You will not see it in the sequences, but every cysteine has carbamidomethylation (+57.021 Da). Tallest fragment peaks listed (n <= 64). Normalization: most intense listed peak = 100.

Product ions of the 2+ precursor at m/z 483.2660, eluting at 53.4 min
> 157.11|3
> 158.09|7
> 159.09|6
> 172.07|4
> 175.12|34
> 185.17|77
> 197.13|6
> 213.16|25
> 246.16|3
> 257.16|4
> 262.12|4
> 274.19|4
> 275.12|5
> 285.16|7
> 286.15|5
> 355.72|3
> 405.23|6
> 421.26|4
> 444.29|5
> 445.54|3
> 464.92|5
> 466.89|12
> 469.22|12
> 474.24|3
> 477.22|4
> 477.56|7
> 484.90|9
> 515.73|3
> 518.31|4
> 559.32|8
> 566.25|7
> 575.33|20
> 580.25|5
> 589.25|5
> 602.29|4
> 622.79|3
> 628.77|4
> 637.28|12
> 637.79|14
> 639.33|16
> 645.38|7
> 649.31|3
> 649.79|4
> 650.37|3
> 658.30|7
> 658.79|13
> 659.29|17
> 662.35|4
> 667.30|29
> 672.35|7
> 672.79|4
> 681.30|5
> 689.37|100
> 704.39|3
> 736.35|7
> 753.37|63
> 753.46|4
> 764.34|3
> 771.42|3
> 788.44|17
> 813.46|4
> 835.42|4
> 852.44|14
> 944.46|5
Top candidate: IVNGLFM[Oxidation]R
Posterior probability: 99%
Formula: C43H72N12O11S; Explained intensity: 59%; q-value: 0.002; Order not shown by the fragments: G4-L5, F6-M7
Peak labels: y1-H2O = 157.11, y1-NH3 = 158.09, y1 = 175.12, a2 = 185.17, b2 = 213.16, int NGL = 285.16, y3-CH4SO = 405.23, y3 = 469.22, y4-CH4SO = 518.31, y5-CH4SO = 575.33, y5 = 639.33, y6-CH4SO = 689.37, y6-NH3 = 736.35, y6 = 753.37, y7-CH4SO = 788.44, y7-NH3 = 835.42, y7 = 852.44

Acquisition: Species: Chlamydomonas reinhardtii. The protein sample was treated with trypsin for digestion. The instrument used was Orbitrap Exploris 480.